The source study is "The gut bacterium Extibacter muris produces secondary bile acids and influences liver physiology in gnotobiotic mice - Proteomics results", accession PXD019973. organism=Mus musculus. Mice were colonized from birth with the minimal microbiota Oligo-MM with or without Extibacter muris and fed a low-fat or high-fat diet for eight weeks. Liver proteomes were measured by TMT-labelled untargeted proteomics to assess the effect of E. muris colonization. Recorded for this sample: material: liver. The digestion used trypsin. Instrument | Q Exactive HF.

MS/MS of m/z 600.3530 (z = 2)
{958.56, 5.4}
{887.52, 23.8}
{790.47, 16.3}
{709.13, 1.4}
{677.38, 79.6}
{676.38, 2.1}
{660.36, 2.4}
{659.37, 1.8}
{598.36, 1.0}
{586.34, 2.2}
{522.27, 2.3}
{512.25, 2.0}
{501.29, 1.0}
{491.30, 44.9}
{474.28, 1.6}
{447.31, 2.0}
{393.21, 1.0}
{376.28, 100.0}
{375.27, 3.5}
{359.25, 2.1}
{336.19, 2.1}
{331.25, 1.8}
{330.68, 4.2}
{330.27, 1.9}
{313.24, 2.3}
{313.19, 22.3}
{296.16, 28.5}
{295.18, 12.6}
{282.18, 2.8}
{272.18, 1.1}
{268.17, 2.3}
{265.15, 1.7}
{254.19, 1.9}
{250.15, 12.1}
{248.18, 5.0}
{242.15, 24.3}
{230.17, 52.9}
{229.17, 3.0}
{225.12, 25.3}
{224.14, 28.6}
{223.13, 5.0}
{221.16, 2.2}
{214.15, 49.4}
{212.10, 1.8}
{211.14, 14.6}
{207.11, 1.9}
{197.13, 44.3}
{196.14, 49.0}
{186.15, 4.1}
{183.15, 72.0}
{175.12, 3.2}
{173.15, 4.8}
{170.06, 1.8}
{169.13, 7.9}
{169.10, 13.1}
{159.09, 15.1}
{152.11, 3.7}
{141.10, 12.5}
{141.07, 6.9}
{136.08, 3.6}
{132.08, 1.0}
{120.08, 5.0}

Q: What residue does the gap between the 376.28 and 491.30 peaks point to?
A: The peaks are 115.02 apart, matching aspartate (D) with residue mass 115.03.

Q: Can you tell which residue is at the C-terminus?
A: Residue: lysine (K).

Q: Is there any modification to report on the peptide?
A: Yes, it bears a TMT 6/10/11-plex tag on K8.

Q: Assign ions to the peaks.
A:
376.28 y1
491.30 y2
677.38 y3
790.47 y4
887.52 y5
958.56 y6
242.15 b2
313.19 b3
359.25 y1-NH3
474.28 y2-NH3
659.37 y3-H2O
660.36 y3-NH3
224.14 b2-H2O
225.12 b2-NH3
295.18 b3-H2O
296.16 b3-NH3
393.21 b4-NH3
214.15 a2
141.10 internal AP-CO
169.10 internal AP
183.15 internal PI-CO
211.14 internal PI
282.18 internal LAP
512.25 internal PIWD
159.09 imm W
230.17 tag ion

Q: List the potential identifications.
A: QLAPIWDK[+229.1629]
How sure: confident
Other candidates: none in contention

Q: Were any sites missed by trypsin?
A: It has none.

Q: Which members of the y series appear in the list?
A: y1, y2, y3, y4, y5 and y6.

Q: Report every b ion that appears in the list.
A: b2 and b3.